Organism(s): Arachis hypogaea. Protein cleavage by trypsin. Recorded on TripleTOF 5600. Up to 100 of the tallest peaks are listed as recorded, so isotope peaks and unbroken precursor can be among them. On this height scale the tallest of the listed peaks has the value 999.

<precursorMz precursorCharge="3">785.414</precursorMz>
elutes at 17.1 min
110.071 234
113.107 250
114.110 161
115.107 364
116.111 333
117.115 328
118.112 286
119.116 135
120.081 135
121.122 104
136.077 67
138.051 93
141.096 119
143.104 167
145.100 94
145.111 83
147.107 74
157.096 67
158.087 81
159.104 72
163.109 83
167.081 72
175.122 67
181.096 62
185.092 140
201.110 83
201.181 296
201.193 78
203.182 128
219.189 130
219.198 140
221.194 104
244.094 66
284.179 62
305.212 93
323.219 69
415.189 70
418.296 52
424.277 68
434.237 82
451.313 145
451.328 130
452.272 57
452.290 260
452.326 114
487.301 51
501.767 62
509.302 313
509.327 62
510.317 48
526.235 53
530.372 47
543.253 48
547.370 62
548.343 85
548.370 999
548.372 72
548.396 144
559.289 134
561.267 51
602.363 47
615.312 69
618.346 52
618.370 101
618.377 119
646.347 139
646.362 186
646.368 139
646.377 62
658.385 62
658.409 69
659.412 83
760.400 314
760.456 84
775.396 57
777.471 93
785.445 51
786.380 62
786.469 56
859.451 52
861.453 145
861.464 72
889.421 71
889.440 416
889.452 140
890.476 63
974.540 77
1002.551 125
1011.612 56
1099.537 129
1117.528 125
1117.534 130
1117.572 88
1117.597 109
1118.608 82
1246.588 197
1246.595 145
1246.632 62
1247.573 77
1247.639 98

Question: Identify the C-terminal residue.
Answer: Lysine, K.

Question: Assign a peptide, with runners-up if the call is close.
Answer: [iTRAQ8plex]-FGHNEIDEPSFTQPK[iTRAQ8plex] (0.99)

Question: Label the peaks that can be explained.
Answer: [(110.071, "immonium H"), (113.107, "reporter ion"), (114.110, "reporter ion"), (115.107, "reporter ion"), (116.111, "reporter ion"), (117.115, "reporter ion"), (118.112, "reporter ion"), (119.116, "reporter ion"), (121.122, "reporter ion"), (305.212, "intact tag"), (424.277, "a1+"), (451.313, "y1+"), (452.272, "b1+"), (501.767, "b6++"), (509.302, "b2+"), (548.370, "y2+"), (559.289, "b7++"), (561.267, "internal PSFTQ"), (618.370, "a3+"), (646.362, "b3+"), (659.412, "y3-NH3+"), (760.400, "b4+"), (760.456, "y4-NH3+"), (777.471, "y4+"), (861.453, "a5+"), (889.452, "b5+"), (1099.537, "b7-H2O+"), (1117.572, "b7+"), (1246.595, "b8+")]